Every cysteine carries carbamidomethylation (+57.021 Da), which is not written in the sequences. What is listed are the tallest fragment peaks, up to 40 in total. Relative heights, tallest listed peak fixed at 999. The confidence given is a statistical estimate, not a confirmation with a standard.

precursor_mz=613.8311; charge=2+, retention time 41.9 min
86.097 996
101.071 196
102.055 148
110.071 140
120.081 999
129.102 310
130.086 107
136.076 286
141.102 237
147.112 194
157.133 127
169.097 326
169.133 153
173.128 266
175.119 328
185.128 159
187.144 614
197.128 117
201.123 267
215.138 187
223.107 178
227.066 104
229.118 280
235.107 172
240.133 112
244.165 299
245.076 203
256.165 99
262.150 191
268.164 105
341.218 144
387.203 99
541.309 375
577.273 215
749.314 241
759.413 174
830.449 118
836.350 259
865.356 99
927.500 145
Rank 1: VEAPAFAPPATR (prob. 0.99)
Modified residues: none; Explained intensity: 31%; Backbone bonds with an ion: 6 of 11; Taxon: Phaeocystis antarctica; Neutral mass: 1225.648 Da
Ion assignments: 102.055 [E immonium]; 120.081 [F immonium]; 175.119 [y1+]; 201.123 [a2+]; 229.118 [b2+]; 240.133 [int APA]; 387.203 [int APAF]; 541.309 [y5+]; 759.413 [y7+]; 830.449 [y8+]; 927.500 [y9+]

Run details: Source organism: Phaeocystis antarctica. Tryptic digests of culture proteins; trap and C18 reverse-phase nano-LC (140 min gradient) on a Q Exactive Orbitrap, data-dependent top-10 MS2, label-free. Proteolytic enzyme: trypsin. Acquisition instrument: Q Exactive.